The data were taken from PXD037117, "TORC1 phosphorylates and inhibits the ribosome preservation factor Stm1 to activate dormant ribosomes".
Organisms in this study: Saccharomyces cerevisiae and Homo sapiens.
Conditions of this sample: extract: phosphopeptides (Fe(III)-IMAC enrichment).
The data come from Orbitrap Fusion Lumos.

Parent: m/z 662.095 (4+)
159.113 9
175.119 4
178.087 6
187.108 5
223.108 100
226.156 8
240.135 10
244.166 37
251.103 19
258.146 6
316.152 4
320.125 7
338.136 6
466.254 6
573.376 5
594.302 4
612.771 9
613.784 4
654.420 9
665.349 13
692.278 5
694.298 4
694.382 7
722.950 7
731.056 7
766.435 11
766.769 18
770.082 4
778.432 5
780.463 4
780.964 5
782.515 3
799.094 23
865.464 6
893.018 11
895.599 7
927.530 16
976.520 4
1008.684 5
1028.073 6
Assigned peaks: int. SV-CO at 159.11 | int. SV at 187.11 | a2 at 223.11 | y2-H2O at 226.16 | int. EK-H2O at 240.14 | y2 at 244.17 | b2 at 251.10 | int. EK at 258.15 | int. SVE at 316.15 | b3-H2O at 320.13 | b3 at 338.14 | y10^2 at 573.38 | y6 at 654.42 | y13^2 at 722.95 | y20^3 at 770.08 | y14^2 at 780.46 | y14^2 13C at 780.96 | y7 at 782.52 | y21^3 at 799.09 | y16^2 at 893.02 | y8 at 895.60 | y17-H3PO4^2 at 927.53 | y17^2 at 976.52 | y9 at 1008.68
Ranked matches:
1. SYSVEKS[Phospho]PQDEGLHLLKPLSIPK, probability 0.99
Mods: phosphorylation on S7
Intensity explained: 73%
Cleavages seen: 12 of 22
Neutral mass: 2644.351 Da